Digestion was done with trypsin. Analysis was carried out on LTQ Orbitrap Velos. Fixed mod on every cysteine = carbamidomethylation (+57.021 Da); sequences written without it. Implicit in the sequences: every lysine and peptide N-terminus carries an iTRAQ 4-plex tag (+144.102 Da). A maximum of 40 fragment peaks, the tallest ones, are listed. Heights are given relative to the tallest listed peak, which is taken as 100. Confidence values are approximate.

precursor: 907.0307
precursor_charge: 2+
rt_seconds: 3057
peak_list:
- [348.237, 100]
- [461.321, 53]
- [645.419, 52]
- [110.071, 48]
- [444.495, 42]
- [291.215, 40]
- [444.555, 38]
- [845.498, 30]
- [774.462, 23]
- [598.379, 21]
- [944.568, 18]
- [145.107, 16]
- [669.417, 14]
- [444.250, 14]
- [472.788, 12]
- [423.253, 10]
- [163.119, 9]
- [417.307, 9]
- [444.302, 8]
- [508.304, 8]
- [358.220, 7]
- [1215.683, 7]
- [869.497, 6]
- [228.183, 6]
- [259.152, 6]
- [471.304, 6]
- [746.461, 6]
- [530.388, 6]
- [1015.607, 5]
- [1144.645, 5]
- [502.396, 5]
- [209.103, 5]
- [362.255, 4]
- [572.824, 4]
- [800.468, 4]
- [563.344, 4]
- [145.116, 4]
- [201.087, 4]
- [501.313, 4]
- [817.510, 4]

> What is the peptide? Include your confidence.
KLDEAVAEAHLGK
Estimated probability: 0.99

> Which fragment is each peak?
- 291.215: y1
- 348.237: y2
- 461.321: y3
- 598.379: y4
- 669.417: y5
- 869.497: y7
- 417.307: b1
- 530.388: b2
- 645.419: b3
- 774.462: b4
- 845.498: b5
- 944.568: b6
- 472.788: b6++
- 1015.607: b7
- 508.304: b7++
- 1144.645: b8
- 572.824: b8++
- 1215.683: b9
- 502.396: a2
- 746.461: a4
- 817.510: a5
- 201.087: internal EA
- 209.103: internal AH
- 110.071: immonium H
- 145.107: tag ion

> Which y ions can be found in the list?
y1, y2, y3, y4, y5 and y7.

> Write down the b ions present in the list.
b1, b2, b3, b4, b5, b6, b7, b8 and b9.